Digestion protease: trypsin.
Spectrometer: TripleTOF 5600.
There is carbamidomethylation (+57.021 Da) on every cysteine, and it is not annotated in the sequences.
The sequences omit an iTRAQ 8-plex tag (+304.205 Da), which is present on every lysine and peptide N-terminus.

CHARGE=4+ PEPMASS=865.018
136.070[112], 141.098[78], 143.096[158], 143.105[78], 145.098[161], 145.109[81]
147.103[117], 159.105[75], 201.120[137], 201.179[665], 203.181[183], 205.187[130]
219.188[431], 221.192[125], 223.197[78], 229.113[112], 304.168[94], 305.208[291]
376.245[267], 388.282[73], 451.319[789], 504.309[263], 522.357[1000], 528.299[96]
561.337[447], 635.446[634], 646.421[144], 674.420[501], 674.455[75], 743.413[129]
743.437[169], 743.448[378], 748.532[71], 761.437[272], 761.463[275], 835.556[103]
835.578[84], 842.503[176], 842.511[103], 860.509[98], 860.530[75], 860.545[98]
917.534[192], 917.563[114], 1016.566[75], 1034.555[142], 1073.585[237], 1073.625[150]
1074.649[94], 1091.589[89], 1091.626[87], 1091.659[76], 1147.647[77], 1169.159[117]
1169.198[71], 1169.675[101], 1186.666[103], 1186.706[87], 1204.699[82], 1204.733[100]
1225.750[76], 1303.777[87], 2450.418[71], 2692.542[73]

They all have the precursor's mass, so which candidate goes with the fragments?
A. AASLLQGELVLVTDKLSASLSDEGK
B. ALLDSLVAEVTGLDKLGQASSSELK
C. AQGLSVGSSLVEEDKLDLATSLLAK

Answer: C
Per candidate, the matched b and y ions number 2 for A, 3 for B and 16 for C.

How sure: confident, 99%
Fragment annotation:
451.319 → y1
522.357 → y2
635.446 → y3
748.532 → y4
835.556 → y5
376.245 → b1
504.309 → b2
561.337 → b3
674.420 → b4
761.437 → b5
860.509 → b6
917.534 → b7
1091.589 → b9
1204.699 → b10
1303.777 → b11
1169.159 → b17^2
743.437 → b5-H2O
842.503 → b6-H2O
1073.585 → b9-H2O
1186.666 → b10-H2O
646.421 → a4